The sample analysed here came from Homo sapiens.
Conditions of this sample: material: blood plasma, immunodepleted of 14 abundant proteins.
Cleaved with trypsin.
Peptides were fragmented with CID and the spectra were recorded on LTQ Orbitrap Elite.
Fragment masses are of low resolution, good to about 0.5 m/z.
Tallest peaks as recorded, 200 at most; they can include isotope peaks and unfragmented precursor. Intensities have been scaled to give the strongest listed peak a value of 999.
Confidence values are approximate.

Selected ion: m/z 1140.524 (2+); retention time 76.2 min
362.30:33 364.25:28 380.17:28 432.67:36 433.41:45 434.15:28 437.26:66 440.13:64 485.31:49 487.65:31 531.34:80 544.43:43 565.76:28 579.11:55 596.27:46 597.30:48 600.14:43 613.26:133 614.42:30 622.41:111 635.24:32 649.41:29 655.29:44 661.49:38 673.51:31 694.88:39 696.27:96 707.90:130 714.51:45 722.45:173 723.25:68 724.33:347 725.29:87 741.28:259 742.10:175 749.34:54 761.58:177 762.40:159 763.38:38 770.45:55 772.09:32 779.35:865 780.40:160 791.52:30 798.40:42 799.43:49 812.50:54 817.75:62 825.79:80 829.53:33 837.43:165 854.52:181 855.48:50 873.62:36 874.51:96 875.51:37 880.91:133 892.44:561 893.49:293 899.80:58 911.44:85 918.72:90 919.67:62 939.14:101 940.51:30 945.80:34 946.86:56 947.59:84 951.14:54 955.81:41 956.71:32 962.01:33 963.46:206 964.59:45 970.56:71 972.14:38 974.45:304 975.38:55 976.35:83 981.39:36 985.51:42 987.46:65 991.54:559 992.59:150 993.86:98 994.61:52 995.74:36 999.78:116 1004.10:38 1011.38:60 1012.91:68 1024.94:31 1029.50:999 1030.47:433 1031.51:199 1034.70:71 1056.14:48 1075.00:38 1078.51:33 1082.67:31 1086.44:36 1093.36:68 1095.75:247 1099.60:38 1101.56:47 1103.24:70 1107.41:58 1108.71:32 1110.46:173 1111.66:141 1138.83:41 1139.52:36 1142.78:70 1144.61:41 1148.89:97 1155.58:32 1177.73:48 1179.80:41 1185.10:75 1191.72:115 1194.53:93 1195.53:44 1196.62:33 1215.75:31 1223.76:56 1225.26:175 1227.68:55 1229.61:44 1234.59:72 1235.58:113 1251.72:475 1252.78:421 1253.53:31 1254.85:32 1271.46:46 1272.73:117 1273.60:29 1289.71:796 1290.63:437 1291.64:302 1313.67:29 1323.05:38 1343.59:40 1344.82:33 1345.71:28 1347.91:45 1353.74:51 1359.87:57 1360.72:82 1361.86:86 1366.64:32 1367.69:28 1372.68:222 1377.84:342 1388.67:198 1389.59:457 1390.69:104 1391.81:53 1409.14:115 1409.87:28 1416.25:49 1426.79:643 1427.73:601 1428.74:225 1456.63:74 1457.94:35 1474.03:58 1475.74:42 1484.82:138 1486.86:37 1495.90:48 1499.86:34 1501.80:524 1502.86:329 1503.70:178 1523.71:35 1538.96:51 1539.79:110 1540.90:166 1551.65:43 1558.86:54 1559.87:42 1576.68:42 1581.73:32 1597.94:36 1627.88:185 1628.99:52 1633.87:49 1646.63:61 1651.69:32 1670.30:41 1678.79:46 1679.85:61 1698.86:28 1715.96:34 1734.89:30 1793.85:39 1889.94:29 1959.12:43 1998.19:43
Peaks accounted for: 485.31 b4, 596.27 b5-NH3, 613.26 b5, 614.42 b5 isotope, 635.24 y5, 722.45 y6, 724.33 b6-NH3, 725.29 b6-NH3 isotope, 741.28 b6, 761.58 y13-H2O++, 779.35 y7, 780.40 y7 isotope, 837.43 b7-NH3, 854.52 b7, 855.48 b7 isotope, 874.51 y8-H2O, 892.44 y8, 893.49 y8 isotope, 963.46 a8, 974.45 b8-NH3, 975.38 b8-NH3 isotope, 991.54 b8, 992.59 b8 isotope, 1029.50 y9, 1030.47 y9 isotope, 1234.59 b10-NH3, 1251.72 b10, 1252.78 b10 isotope, 1272.73 y11-NH3, 1273.60 y11-NH3 isotope, 1289.71 y11, 1290.63 y11 isotope, 1360.72 a11, 1388.67 b11, 1426.79 y12, 1427.73 y12 isotope, 1484.82 b12-NH3, 1501.80 b12, 1502.86 b12 isotope, 1539.79 y13, 1540.90 b13-H2O, 1558.86 b13, 1559.87 b13 isotope, 1627.88 b14-H2O, 1628.99 b14-H2O isotope
Possible peptides:
1. C(+57.02)LNN(-17.03)QQLHFLHIGSC(+57.02)QDGR (confidence 30%)
2. C(+57.02)LNNQQ(-17.03)LHFLHIGSC(+57.02)QDGR (confidence 25%)
3. C(+57.02)LNNQ(-17.03)QLHFLHIGSC(+57.02)QDGR (confidence 15%)
4. C(+57.02)LN(-17.03)NQQLHFLHIGSC(+57.02)QDGR (confidence 5%)
The doubt is over which residue is modified.
Neutral mass: 2279.033 Da